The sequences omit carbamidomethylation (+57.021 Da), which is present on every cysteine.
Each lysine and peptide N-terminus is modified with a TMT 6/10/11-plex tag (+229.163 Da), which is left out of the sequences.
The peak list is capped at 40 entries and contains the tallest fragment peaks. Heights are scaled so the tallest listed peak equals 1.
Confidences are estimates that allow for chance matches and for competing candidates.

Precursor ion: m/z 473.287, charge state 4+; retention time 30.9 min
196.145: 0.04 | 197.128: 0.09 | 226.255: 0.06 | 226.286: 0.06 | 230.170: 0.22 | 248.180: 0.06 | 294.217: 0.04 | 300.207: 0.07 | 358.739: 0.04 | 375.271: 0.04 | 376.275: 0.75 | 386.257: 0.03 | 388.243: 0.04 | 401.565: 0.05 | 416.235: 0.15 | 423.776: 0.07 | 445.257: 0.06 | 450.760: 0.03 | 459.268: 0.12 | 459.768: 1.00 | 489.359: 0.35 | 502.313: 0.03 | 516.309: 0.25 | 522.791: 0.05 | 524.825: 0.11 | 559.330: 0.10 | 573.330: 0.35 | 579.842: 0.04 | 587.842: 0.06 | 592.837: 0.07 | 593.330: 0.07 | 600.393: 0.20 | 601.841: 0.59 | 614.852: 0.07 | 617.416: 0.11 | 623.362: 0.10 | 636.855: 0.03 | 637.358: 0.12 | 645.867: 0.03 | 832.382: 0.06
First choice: KESDLNGAQIK (firm, 99%)
Mods: only the fixed ones
Chemical formula: C74[13C]12H147N18[15N]3O25
Monoisotopic mass: 1889.1191 Da
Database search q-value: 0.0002
From protein: Lamin-B1 (LMNB1, P20700)
Protein positions: 124-134
Observed mass: 1889.119 Da
Residues the ladder does not order: S3-D4
Interpreted peaks:
196.145: 0.04 (n/a) | 197.128: 0.09 (n/a) | 226.255: 0.06 (n/a) | 226.286: 0.06 (n/a) | 230.170: 0.22 (cleaved tag) | 248.180: 0.06 (n/a) | 294.217: 0.04 (b1++) | 300.207: 0.07 (n/a) | 358.739: 0.04 (b2++) | 375.271: 0.04 (n/a) | 376.275: 0.75 (y1) | 386.257: 0.03 (n/a) | 388.243: 0.04 (n/a) | 401.565: 0.05 (n/a) | 416.235: 0.15 (n/a) | 423.776: 0.07 (n/a) | 445.257: 0.06 (n/a) | 450.760: 0.03 (b4-H2O++) | 459.268: 0.12 (n/a) | 459.768: 1.00 (b4++) | 489.359: 0.35 (y2) | 502.313: 0.03 (n/a) | 516.309: 0.25 (b5++) | 522.791: 0.05 (n/a) | 524.825: 0.11 (n/a) | 559.330: 0.10 (n/a) | 573.330: 0.35 (b6++) | 579.842: 0.04 (n/a) | 587.842: 0.06 (n/a) | 592.837: 0.07 (b7-H2O++) | 593.330: 0.07 (b7-NH3++) | 600.393: 0.20 (y3-NH3) | 601.841: 0.59 (b7++) | 614.852: 0.07 (n/a) | 617.416: 0.11 (y3) | 623.362: 0.10 (n/a) | 636.855: 0.03 (n/a) | 637.358: 0.12 (b8++) | 645.867: 0.03 (n/a) | 832.382: 0.06 (n/a)

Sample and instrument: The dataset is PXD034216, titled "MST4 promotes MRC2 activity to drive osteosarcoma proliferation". The sample under study is from Homo sapiens. Sample conditions: strain: SaOS-2; material: osteosarcoma cells; tmt mix: MST4 overexpression and empty vector control, three replicates each. Proteolytic enzyme: trypsin. The instrument in this experiment was Orbitrap Fusion; ions were fragmented by HCD.